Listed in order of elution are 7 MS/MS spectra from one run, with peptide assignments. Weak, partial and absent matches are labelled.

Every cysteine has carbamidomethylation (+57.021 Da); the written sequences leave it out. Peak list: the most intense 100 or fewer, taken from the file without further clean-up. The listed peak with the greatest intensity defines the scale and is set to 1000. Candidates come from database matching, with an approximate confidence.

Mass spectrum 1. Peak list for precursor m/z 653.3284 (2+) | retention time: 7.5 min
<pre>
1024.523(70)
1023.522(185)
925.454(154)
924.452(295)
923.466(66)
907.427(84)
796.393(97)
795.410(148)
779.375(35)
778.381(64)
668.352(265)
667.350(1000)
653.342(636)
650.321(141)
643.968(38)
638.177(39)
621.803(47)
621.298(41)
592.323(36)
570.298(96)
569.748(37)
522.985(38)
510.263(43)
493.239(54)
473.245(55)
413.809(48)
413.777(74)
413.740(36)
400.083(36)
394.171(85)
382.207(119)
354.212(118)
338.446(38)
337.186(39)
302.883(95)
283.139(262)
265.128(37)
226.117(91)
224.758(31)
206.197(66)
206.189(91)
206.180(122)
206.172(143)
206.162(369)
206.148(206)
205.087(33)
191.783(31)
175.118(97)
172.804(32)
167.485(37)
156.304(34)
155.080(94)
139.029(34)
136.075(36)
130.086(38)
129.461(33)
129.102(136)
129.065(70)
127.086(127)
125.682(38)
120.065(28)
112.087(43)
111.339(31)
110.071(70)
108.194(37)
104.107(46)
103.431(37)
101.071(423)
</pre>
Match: GPQVQQ[Deamidated]PPPSNR
Posterior probability: 75%
Runners-up: GPQVQ[Deamidated]QPPPSNR, 20%
The fragments leave the site open.
Protein's organism: Mus musculus; Neutral mass: 1304.642 Da
Fragment matches, assuming the first: 667.35 = y6, 101.07 = Q immonium, 924.45 = y8, 668.35 = y6 iso1, 283.14 = b3, 1023.52 = y9, 925.45 = y8 iso1, 650.32 = y6-NH3, 127.09 = a2, 382.21 = b4, 354.21 = a4, 796.39 = y7, 175.12 = y1, 570.30 = y5, 155.08 = b2, 226.12 = int PQ, 907.43 = y8-NH3, 1024.52 = y9 iso1, 778.38 = y7-H2O, 473.25 = y4, 493.24 = b5-NH3, 112.09 = R-NH3 immonium, 510.26 = b5, 621.30 = b6-H2O, 265.13 = b3-H2O

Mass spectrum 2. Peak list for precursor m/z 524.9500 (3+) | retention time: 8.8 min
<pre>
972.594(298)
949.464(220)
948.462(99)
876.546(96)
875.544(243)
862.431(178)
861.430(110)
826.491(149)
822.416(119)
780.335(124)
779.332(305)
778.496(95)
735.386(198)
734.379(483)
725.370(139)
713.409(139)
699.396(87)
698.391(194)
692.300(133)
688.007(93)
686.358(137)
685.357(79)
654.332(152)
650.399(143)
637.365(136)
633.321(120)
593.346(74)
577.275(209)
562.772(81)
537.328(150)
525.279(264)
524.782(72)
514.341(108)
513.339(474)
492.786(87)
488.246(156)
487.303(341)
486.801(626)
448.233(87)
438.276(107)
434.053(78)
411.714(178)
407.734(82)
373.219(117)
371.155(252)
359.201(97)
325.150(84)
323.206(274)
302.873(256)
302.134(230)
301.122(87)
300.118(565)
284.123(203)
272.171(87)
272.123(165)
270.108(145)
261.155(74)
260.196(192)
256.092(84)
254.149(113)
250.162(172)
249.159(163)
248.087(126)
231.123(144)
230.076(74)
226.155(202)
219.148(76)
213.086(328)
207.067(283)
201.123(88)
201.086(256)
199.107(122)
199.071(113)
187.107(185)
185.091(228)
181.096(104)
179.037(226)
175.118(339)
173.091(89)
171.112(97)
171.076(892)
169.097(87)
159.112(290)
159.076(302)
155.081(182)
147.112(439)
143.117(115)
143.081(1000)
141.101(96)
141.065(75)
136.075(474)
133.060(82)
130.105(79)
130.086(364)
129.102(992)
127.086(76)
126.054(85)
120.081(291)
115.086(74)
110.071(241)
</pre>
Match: [Delta:H(2)C(2)]-SGEAETPPKHPGVLK
Posterior probability: 90%
Runners-up: -
PTMs: an acetaldehyde adduct on the N-terminus; Protein's organism: Mus musculus; Neutral mass: 1571.828 Da; Stretches of unproven order: S1-G2, P11-V13
Fragment matches: 143.08 = a2, 129.10 = y1-H2O, 171.08 = b2, 486.80 = y9++, 300.12 = b3, 513.34 = y5, 147.11 = y1, 130.09 = y1-NH3, 487.30 = y9++ iso1, 972.59 = y9, 323.21 = int PPK, 371.16 = b4, 875.54 = y8, 110.07 = H immonium, 302.13 = int AET, 284.12 = int AET-H2O, 260.20 = y2, 272.12 = a3, 537.33 = y10++, 650.40 = y6, 637.37 = y12++, 254.15 = int PGV, 514.34 = y5 iso1, 438.28 = y8++, 876.55 = y8 iso1, 778.50 = y7, 301.12 = b3 iso1, 130.11 = y1-H2O iso1

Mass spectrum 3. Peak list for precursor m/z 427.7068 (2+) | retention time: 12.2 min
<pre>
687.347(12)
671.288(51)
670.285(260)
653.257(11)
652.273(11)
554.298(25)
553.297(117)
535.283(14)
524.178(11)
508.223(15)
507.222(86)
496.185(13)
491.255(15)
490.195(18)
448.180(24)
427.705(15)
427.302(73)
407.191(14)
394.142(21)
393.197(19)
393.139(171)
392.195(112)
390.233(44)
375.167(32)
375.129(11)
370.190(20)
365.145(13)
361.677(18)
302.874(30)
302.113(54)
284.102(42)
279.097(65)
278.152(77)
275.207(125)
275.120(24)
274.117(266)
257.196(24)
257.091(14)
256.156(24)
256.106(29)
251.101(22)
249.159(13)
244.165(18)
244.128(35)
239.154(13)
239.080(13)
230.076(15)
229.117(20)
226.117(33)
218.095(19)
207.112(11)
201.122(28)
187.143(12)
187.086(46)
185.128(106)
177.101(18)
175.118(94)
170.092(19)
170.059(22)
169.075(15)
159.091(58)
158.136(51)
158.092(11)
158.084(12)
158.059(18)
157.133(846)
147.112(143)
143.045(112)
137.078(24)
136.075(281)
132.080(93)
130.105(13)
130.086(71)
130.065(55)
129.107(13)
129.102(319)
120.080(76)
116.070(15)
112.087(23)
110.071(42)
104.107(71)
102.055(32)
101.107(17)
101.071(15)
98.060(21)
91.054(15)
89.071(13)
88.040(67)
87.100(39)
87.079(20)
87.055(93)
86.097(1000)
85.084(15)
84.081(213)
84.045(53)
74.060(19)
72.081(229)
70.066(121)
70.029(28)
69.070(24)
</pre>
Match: AIYN[Deamidated]NMK
Posterior probability: 98%
Runners-up: -
PTMs: deamidation on N4; Neutral mass: 853.399 Da; Stretches of unproven order: A1-I2
Fragment matches: 86.10 = L/I immonium, 157.13 = a2, 129.10 = y1-H2O, 136.08 = Y immonium, 670.29 = y5, 84.08 = K-NH3 immonium, 393.14 = int YN[Deamidated]N, 147.11 = y1, 392.20 = y3, 185.13 = b2, 87.06 = N immonium, 507.22 = y4, 278.15 = y2, 130.09 = y1-NH3, 279.10 = int YN[Deamidated], 671.29 = y5 iso1, 87.10 = L/I immonium iso1, 375.17 = y3-NH3, 137.08 = Y immonium iso1, 251.10 = int YN[Deamidated]-CO, 394.14 = int YN[Deamidated]N iso1, 393.20 = y3 iso1, 490.20 = y4-NH3, 101.11 = K immonium, 85.08 = K-NH3 immonium iso1, 230.08 = int N[Deamidated]N, 508.22 = y4 iso1, 427.71 = precursor++, 524.18 = int YN[Deamidated]NM, 653.26 = y5-NH3

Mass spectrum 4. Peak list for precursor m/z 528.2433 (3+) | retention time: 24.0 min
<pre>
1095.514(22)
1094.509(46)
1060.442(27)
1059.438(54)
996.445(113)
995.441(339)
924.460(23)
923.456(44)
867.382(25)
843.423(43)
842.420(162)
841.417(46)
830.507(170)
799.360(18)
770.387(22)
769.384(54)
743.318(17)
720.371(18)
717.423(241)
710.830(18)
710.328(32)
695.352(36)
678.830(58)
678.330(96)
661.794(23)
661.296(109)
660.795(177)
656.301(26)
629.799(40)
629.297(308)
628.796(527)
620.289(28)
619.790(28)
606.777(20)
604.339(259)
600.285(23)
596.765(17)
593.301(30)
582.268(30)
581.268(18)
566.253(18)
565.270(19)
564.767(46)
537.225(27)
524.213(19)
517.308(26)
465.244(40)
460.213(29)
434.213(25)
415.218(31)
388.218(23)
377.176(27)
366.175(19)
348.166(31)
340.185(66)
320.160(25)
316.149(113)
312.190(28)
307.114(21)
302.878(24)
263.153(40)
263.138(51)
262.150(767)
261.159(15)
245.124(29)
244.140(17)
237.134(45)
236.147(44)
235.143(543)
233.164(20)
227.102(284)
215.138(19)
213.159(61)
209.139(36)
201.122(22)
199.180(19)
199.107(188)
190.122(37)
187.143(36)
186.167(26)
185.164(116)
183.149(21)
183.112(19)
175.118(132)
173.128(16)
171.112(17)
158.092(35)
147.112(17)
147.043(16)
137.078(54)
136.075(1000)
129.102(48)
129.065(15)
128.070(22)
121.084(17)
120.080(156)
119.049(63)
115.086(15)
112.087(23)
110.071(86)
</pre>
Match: YVGAGTVEFIM[Oxidation]DSR with a sodium ion in place of a proton (+21.982 Da); the site is not settled
Posterior probability: 90%
Runners-up: -
Protein's organism: Mus musculus; Neutral mass: 1581.708 Da
Fragment matches: 136.08 = Y immonium, 262.15 = y2, 235.14 = a2, 628.80 = y12-CH4SO++, 629.30 = y12-CH4SO++ iso1, 660.80 = y12++, 120.08 = F immonium, 175.12 = y1, 661.30 = y12++ iso1, 678.33 = y13-CH4SO++, 678.83 = y13-CH4SO++ iso1, 137.08 = Y immonium iso1, 263.14 = b2, 564.77 = y10-CH4SO++, 236.15 = a2 iso1, 263.15 = y2 iso1, 629.80 = y12-CH4SO++ iso2, 158.09 = y1-NH3, 710.33 = y13++, 460.21 = y4-CH4SO, 377.18 = y3, 320.16 = b3, 661.79 = y12++ iso2, 112.09 = R-NH3 immonium, 201.12 = int TV, 233.16 = int FI-CO, 565.27 = y10-CH4SO++ iso1, 183.11 = int TV-H2O, 524.21 = y4, 799.36 = b8, 710.83 = y13++ iso1, 244.14 = y2-H2O, 596.77 = y10++, 121.08 = F immonium iso1, 173.13 = int TV-CO, 129.07 = int GA, 261.16 = int FI

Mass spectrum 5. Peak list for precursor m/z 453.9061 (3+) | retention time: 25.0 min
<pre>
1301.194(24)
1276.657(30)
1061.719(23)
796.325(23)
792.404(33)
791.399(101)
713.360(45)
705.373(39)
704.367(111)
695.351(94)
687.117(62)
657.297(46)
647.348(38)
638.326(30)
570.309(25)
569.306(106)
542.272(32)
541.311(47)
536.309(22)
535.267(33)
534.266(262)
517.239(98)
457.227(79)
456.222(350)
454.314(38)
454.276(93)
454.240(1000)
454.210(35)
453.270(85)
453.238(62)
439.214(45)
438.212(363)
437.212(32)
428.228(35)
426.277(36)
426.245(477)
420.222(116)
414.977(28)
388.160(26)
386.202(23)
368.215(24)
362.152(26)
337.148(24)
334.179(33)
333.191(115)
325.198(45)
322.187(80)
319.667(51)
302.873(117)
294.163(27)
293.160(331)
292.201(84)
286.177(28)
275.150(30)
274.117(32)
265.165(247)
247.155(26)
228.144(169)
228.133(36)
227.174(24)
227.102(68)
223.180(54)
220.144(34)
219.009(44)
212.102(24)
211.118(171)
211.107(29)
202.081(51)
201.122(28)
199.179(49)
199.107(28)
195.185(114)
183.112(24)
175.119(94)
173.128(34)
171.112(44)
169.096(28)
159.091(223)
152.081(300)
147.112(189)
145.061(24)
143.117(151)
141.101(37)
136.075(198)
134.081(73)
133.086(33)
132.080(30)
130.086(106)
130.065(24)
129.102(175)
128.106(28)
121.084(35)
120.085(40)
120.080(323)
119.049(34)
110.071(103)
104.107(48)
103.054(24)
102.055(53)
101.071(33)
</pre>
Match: [Acetyl]-HIYLSGINSWK
Posterior probability: 80%
Runners-up: -
Neutral mass: 1358.696 Da
Fragment matches: 438.21 = b3-H2O, 456.22 = b3, 293.16 = b2, 152.08 = a1, 534.27 = y4, 265.17 = a2, 159.09 = W immonium, 136.08 = Y immonium, 147.11 = y1, 129.10 = y1-H2O, 143.12 = int GI-CO, 420.22 = y3, 333.19 = y2, 704.37 = y6, 130.09 = y1-NH3, 569.31 = b4, 110.07 = H immonium, 791.40 = y7, 517.24 = y4-NH3, 695.35 = b6-H2O, 457.23 = b3 iso1, 319.67 = b5-H2O++, 202.08 = int NS, 541.31 = a4, 439.21 = b3-H2O iso1, 713.36 = b6, 171.11 = int GI, 705.37 = y6 iso1, 647.35 = y5, 228.13 = int IN, 428.23 = a3, 173.13 = int LS-CO, 535.27 = y4 iso1, 792.40 = y7 iso1, 274.12 = int SW, 638.33 = b5-H2O, 275.15 = b2-H2O, 201.12 = int LS, 294.16 = b2 iso1, 388.16 = int NSW, 570.31 = b4 iso1, 145.06 = int SG, 183.11 = int LS-H2O

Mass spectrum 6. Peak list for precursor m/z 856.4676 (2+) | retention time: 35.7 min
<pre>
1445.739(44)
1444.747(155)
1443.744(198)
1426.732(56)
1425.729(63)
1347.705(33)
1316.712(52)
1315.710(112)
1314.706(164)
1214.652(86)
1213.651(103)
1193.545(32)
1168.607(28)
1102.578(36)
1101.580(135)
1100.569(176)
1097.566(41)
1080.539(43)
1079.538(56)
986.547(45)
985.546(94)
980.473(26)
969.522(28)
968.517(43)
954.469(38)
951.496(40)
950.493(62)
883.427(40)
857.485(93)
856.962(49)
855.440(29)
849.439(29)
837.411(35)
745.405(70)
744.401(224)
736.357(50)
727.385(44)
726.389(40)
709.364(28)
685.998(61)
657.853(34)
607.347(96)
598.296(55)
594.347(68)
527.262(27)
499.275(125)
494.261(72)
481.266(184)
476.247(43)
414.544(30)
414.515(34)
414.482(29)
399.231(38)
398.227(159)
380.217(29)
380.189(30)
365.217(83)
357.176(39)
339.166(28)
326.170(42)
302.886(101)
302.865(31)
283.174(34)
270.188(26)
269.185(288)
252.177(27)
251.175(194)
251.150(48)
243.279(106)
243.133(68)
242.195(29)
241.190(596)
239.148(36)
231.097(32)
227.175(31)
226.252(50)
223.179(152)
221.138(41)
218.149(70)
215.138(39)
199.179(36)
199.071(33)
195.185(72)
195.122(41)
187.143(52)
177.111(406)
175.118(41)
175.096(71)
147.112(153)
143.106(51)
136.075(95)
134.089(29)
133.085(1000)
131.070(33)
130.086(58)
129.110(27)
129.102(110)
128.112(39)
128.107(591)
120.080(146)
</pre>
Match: [Acetyl]-LLETIDQLHLEFAK
Posterior probability: 85%
Runners-up: -
PTMs: acetylation on the N-terminus; Protein's organism: Mus musculus; Neutral mass: 1710.921 Da; Stretches of unproven order: L1-L2, Q7-L8
Fragment matches: 241.19 = a2, 128.11 = a1, 269.19 = b2, 744.40 = y6, 1443.74 = y12, 251.18 = b2-H2O, 481.27 = b4-H2O, 1100.57 = y9, 1314.71 = y11, 398.23 = b3, 1444.75 = y12 iso1, 147.11 = y1, 120.08 = F immonium, 1101.58 = y9 iso1, 499.28 = b4, 1315.71 = y11 iso1, 129.10 = y1-H2O, 1213.65 = y10, 607.35 = y5, 985.55 = y8, 1214.65 = y10 iso1, 365.22 = y3, 494.26 = y4, 745.41 = y6 iso1, 218.15 = y2, 243.13 = int LE, 594.35 = b5-H2O, 1425.73 = y12-H2O, 130.09 = y1-NH3, 1426.73 = y12-H2O iso1, 1316.71 = y11 iso2, 187.14 = int TI-CO, 251.15 = int LH, 986.55 = y8 iso1, 1445.74 = y12 iso2, 727.39 = b6, 476.25 = y4-H2O, 726.39 = y6-H2O, 357.18 = int IDQ, 215.14 = int TI, 399.23 = b3 iso1, 1102.58 = y9 iso2, 657.85 = y11++, 1347.71 = b11, 231.10 = int ET, 380.19 = int HLE, 380.22 = b3-H2O, 242.20 = a2 iso1, 527.26 = int HLEF, 129.11 = a1 iso1, 252.18 = b2-H2O iso1, 270.19 = b2 iso1

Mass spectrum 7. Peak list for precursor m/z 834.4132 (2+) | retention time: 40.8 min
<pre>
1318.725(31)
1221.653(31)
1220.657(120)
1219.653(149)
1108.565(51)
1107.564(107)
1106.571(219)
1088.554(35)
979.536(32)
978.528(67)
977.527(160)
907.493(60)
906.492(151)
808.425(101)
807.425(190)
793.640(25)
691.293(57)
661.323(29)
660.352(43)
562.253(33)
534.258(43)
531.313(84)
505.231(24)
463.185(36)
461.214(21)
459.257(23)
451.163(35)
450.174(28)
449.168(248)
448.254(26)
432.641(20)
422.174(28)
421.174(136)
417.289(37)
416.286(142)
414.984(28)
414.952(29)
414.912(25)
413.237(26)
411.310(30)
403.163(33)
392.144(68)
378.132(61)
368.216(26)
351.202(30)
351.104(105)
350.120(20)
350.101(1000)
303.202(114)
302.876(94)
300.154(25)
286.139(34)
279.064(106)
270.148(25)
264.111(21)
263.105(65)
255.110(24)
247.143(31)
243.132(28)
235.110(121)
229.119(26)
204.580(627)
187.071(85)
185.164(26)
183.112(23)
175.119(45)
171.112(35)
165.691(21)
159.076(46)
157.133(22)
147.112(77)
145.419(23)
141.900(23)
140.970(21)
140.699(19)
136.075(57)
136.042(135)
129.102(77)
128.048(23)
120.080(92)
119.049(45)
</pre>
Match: ADM[Dioxidation]VIEAVFEDLGVK
Posterior probability: 90%
Runners-up: -
PTMs: dioxidation on M3; Protein's organism: Mus musculus; Neutral mass: 1666.812 Da; Stretches of unproven order: A1-D2, G13-V14
Fragment matches: 350.10 = b3, 449.17 = b4, 1106.57 = y10, 807.43 = y7, 977.53 = y9, 906.49 = y8, 1219.65 = y11, 416.29 = y4, 421.17 = a4, 235.11 = int M[Dioxidation]V-CO, 1220.66 = y11 iso1, 303.20 = y3, 1107.56 = y10 iso1, 279.06 = int DM[Dioxidation], 351.10 = b3 iso1, 808.43 = y7 iso1, 120.08 = F immonium, 187.07 = b2, 531.31 = y5, 129.10 = y1-H2O, 147.11 = y1, 392.14 = int FED, 978.53 = y9 iso1, 263.11 = int M[Dioxidation]V, 378.13 = int DM[Dioxidation]V, 907.49 = y8 iso1, 691.29 = b6, 1108.57 = y10 iso2, 159.08 = a2, 534.26 = a5, 660.35 = y6, 417.29 = y4 iso1, 1088.55 = y10-H2O, 171.11 = int AV, 286.14 = int DLG, 562.25 = b5, 979.54 = y9 iso2, 1318.73 = y12, 1221.65 = y11 iso2, 247.14 = int VF, 243.13 = int IE, 422.17 = a4 iso1, 450.17 = b4 iso1, 229.12 = int DL, 413.24 = int VIEA, 300.15 = int EAV, 505.23 = int M[Dioxidation]VIE, 264.11 = int M[Dioxidation]V iso1

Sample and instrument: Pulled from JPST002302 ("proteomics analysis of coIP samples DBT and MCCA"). The sample was prepared from Mus musculus. Experimental condition: genotype: wild type; treatment: anti-MCCA antibody pull-down. Digestion of the proteins employed trypsin. The instrument was Q Exactive, and the fragmentation method was HCD.